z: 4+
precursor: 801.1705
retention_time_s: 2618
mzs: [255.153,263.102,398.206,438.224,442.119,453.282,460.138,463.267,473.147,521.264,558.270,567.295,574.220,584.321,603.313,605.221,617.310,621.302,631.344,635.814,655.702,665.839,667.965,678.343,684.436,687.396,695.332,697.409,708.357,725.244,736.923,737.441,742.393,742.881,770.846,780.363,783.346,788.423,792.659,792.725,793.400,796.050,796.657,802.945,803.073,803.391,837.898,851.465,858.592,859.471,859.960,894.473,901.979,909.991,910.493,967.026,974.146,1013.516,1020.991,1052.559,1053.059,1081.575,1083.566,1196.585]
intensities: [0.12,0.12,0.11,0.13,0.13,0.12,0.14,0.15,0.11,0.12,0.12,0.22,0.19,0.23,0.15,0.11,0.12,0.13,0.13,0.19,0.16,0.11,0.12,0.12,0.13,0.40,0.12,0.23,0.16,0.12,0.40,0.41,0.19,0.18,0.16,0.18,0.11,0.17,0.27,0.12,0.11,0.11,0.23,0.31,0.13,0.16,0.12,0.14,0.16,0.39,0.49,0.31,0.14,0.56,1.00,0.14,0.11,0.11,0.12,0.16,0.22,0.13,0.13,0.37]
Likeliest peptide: KPLNMILDDGGDLTN[Deamidated]MVIDRYPELVAGIK
Certainty: about even, 60%
Lower-ranked matches: KPLNMILDDGGDLTNMVIDRYPELVAGIK selected as M+1 (less likely, 10%)
Deamidation and a 13C precursor both add about 1 Da.
Precursor neutral mass: 3200.653 Da
Interpreted peaks, assuming the first:
687.396 y12++
736.923 y13++
859.960 y15++
910.493 y16++
967.026 y17++
1053.059 y19++
1081.575 y20++
1196.585 y22++
453.282 b4+
584.321 b5+
697.409 b6+
463.267 b8++
792.725 b21+++
901.979 y16-NH3++
567.295 b5-NH3+
796.657 parent-H2O++++

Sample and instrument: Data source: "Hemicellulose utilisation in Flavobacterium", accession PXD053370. The sample was obtained from Flavobacterium sp. F52. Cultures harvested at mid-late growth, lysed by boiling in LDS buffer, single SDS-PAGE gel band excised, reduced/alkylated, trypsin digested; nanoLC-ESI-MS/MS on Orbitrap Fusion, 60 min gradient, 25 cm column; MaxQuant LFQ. Recorded for this sample: strain: DSM2064 (UW101); material: whole cells; medium: minimal A medium with xyloglucan. Cleavage enzyme: trypsin. Analysis was carried out on Orbitrap Fusion.